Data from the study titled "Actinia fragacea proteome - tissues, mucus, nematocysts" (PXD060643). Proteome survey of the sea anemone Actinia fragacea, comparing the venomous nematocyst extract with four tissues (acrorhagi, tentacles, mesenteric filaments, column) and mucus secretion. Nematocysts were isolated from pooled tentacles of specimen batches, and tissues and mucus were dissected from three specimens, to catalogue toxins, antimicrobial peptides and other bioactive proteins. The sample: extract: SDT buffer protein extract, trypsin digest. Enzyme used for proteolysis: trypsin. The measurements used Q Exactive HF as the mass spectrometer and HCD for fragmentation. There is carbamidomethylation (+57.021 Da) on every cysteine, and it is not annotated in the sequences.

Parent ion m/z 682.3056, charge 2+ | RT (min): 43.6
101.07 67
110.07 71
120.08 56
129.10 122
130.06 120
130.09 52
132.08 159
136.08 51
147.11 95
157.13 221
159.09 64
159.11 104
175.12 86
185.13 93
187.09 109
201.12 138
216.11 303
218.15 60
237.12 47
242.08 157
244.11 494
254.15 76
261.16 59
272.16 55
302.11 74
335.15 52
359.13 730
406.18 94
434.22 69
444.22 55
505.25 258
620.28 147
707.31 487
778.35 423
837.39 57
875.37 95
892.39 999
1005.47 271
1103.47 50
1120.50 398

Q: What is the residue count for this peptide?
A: A total of 12 residues.

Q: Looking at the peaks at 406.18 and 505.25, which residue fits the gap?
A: Delta = 99.07; match: valine (V) (residue mass 99.07).

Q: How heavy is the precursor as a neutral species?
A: Applying (m/z − 1.00728) × 2 yields 1362.597 Da.

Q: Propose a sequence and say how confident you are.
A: GWDINASDVACR
Confidence: secure, 99%

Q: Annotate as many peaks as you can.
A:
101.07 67 unassigned
110.07 71 unassigned
120.08 56 unassigned
129.10 122 unassigned
130.06 120 unassigned
130.09 52 unassigned
132.08 159 unassigned
136.08 51 unassigned
147.11 95 unassigned
157.13 221 unassigned
159.09 64 immonium W
159.11 104 unassigned
175.12 86 y1+
185.13 93 unassigned
187.09 109 unassigned
201.12 138 unassigned
216.11 303 a2+
218.15 60 unassigned
237.12 47 unassigned
242.08 157 unassigned
244.11 494 b2+
254.15 76 unassigned
261.16 59 unassigned
272.16 55 unassigned
302.11 74 int(WD)
335.15 52 y2+
359.13 730 b3+
406.18 94 y3+
434.22 69 unassigned
444.22 55 unassigned
505.25 258 y4+
620.28 147 y5+
707.31 487 y6+
778.35 423 y7+
837.39 57 unassigned
875.37 95 y8-NH3+
892.39 999 y8+
1005.47 271 y9+
1103.47 50 y10-NH3+
1120.50 398 y10+